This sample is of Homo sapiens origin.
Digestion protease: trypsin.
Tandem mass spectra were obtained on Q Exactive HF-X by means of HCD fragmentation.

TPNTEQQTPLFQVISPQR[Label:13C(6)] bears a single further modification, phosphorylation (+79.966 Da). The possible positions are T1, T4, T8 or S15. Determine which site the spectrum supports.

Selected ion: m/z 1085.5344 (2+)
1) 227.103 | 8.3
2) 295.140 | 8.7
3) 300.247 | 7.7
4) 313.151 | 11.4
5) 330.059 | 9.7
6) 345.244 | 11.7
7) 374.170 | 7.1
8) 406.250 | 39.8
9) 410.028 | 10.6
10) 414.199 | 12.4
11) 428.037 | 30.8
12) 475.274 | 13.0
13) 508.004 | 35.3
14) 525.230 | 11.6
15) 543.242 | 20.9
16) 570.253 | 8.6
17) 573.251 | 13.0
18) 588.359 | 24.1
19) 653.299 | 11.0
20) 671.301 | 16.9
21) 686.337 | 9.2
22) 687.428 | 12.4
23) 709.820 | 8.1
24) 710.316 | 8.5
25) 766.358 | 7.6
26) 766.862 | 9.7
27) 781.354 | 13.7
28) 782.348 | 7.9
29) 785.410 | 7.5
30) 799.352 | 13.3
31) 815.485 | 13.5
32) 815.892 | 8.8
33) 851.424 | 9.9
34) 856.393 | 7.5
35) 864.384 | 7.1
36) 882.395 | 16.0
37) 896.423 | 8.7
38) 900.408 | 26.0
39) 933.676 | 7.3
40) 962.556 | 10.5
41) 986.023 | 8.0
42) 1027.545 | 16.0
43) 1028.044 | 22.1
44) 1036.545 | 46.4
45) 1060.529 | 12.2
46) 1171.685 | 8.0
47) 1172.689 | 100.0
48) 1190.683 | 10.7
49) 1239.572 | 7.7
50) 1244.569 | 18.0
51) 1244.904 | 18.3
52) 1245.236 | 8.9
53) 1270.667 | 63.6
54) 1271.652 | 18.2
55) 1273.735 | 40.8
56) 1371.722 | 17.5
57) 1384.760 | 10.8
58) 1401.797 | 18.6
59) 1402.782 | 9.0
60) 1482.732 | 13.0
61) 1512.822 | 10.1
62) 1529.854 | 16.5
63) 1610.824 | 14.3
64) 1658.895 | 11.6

A modification at S15 accounts for y4+ at 573.251, b8+ at 900.408 and y10+ at 1270.667, whereas one at T8 does not. Supporting ion data: b5+ at 543.242, b8+ at 900.408 and y10+ at 1270.667. Fit: S15, not T4. What is seen for b5+ at 543.242, b8+ at 900.408 and y10+ at 1270.667 fits S15 and does not fit T1. The modification sits at S15, so the peptide is TPNTEQQTPLFQVIS[Phospho]PQR[Label:13C(6)].

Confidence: 0.99
Assigned peaks:
ion	m/z
y3+	406.250
y4+	573.251
y5+	686.337
y6+	785.410
y8+	1060.529
y10+	1270.667
y11+	1371.722
b3+	313.151
b4+	414.199
b5+	543.242
b6+	671.301
b7+	799.352
b8+	900.408
y4-H3PO4+	475.274
y5-H3PO4+	588.359
y6-H3PO4+	687.428
y7-H3PO4+	815.485
y8-H3PO4+	962.556
y10-H3PO4+	1172.689
y11-H3PO4+	1273.735
y12-H3PO4+	1401.797
y13-H3PO4+	1529.854
y14-H3PO4+	1658.895
y17-H3PO4++	986.023
b3-H2O+	295.140
b5-H2O+	525.230
b7-H2O+	781.354
b8-H2O+	882.395
precursor-H3PO4++	1036.545
internal PNTEQ	570.253